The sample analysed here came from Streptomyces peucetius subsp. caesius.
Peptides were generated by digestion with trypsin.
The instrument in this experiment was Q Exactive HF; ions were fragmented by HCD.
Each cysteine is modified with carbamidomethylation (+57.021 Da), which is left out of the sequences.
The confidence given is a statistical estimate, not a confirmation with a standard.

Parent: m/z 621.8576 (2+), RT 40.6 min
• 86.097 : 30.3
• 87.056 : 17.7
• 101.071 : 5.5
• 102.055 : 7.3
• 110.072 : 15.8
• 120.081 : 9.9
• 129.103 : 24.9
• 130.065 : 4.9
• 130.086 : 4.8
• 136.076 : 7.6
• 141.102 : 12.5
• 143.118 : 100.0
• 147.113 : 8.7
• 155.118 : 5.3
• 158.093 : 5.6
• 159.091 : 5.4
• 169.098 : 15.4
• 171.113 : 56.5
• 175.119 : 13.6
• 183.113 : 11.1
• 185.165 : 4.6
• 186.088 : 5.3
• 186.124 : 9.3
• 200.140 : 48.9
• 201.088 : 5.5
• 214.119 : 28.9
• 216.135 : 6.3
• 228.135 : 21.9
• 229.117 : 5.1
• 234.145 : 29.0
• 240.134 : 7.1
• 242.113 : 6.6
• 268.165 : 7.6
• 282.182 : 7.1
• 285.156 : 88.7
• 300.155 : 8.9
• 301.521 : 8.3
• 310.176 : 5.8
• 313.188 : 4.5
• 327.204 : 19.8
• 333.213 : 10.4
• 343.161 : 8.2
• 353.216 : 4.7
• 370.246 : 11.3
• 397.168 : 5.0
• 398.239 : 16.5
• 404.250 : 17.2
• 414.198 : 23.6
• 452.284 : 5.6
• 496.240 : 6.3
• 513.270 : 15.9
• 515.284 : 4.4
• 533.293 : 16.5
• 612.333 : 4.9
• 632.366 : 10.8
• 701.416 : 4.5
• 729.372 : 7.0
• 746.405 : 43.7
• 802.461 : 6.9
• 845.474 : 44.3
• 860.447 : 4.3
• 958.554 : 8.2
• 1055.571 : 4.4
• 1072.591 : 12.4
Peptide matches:
1. AVNLVNVEAVSK, 0.99
Mods: none
Molecular formula: C54H95N15O18
Calculated mass: 1241.6980 Da
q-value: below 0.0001
From protein: ABC-F family ATP-binding cassette domain-containing protein (OGH68_14550, A0ABY6I6E9)
Observed mass: 1241.701 Da
Fragment annotation:
147.11	y1
234.15	y2
333.21	y3
404.25	y4
533.29	y5
632.37	y6
746.41	y7
845.47	y8
958.55	y9
1072.59	y10
171.11	b2
285.16	b3
398.24	b4
129.10	y1-H2O
130.09	y1-NH3
216.14	y2-H2O
515.28	y5-H2O
729.37	y7-NH3
1055.57	y10-NH3
143.12	a2
370.25	a4
186.12	int. VN-CO
200.14	int. NL-CO
201.09	int. EA
214.12	int. VN
228.14	int. NL
229.12	int. VE
300.16	int. VEA
313.19	int. VNV
327.20	int. VNL
343.16	int. NVE
414.20	int. NVEA
86.10	immonium L/I
87.06	immonium N
102.06	immonium E